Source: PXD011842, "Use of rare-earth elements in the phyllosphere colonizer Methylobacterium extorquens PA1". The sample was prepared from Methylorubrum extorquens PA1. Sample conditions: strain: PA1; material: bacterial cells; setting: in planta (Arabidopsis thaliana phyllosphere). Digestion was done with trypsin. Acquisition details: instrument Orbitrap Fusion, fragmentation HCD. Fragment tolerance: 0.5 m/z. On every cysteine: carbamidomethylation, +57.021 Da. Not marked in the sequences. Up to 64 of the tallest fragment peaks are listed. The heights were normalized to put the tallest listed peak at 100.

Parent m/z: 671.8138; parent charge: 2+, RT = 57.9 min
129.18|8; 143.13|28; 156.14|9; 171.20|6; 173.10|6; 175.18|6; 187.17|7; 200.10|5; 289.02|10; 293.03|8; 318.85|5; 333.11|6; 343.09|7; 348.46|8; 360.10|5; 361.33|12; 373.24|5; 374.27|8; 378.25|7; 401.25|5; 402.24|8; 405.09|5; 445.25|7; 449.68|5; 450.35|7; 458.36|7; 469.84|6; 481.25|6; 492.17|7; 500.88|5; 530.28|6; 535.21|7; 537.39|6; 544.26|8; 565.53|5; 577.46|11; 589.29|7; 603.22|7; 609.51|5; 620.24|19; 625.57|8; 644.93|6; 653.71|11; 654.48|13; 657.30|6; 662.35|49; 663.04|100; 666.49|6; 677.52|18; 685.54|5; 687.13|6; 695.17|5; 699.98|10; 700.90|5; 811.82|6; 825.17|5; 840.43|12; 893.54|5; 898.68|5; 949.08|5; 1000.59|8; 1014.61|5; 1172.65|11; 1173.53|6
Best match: AVGDCYFQIGGR (prob. 0.99)
Modifications: only the fixed ones
Calculated mass: 1341.6136 Da
Precursor error: -0.4 ppm
Share of listed intensity explained: 39%
Cleavages seen: 8 of 11
Precursor neutral mass: 1341.613 Da
Residues the ladder does not order: A1-V2, G3-D4
Assignments:
- y1, 175.18
- y3, 289.02
- y4, 402.24
- y5, 530.28
- y6, 677.52
- y7, 840.43
- y8, 1000.59
- y8 2+, 500.88
- y10, 1172.65
- b2, 171.20
- b4, 343.09
- b6, 666.49
- a2, 143.13
- a3, 200.10
- prec-H2O 2+, 663.04
- y10 M+1, 1173.53